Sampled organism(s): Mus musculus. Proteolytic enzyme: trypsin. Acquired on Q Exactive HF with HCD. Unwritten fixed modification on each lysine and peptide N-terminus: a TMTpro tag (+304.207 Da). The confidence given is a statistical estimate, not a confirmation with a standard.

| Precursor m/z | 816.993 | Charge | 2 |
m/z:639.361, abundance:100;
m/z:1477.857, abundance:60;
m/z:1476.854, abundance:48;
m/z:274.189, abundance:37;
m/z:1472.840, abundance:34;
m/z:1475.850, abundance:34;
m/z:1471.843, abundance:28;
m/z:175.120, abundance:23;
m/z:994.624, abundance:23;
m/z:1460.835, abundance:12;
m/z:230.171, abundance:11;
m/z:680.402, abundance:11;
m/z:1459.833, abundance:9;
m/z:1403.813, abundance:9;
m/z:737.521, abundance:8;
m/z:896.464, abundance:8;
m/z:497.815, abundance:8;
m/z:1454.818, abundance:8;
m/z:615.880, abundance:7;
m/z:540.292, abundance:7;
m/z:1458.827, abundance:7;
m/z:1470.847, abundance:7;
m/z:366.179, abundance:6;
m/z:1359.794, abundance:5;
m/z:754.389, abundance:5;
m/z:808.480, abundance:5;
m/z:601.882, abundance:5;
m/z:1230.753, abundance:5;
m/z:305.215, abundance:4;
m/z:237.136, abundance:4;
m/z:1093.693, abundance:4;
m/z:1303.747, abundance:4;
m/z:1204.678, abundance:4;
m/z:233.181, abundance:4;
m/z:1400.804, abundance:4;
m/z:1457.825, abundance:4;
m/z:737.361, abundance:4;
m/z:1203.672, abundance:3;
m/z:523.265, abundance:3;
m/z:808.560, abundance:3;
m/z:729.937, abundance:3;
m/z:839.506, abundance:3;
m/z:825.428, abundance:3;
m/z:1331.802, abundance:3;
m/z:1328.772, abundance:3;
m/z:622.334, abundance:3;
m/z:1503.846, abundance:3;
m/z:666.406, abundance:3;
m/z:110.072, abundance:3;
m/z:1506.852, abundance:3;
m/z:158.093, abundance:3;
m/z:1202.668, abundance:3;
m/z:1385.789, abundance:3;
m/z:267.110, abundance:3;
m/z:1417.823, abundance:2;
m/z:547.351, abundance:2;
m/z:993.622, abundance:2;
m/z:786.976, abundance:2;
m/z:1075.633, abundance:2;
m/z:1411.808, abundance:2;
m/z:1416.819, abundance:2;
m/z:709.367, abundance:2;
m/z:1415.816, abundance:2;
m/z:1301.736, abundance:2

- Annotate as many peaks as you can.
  {"110.072": "immonium H", "158.093": "y1-17", "175.120": "y1", "237.136": "internal-VH", "267.110": "internal-HE", "274.189": "y2", "305.215": "cleaved tag", "366.179": "internal-VHE", "497.815": "b4(2+)", "523.265": "y4-17", "540.292": "y4", "547.351": "b5(2+)", "615.880": "b6(2+)", "622.334": "y5-17", "639.361": "y5", "680.402": "b7(2+)", "729.937": "b8(2+)", "737.361": "y6-17", "737.521": "b1", "754.389": "y6", "808.480": "p-17(2+)", "808.560": "b2", "825.428": "y7", "896.464": "y8", "994.624": "b4", "1093.693": "b5", "1230.753": "b6", "1331.802": "a7", "1359.794": "b7"}

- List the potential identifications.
  KAADVHEVR
ID confidence: 0.99
Competing matches: none in contention

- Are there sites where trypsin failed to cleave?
  The number of missed sites is 1: after K1.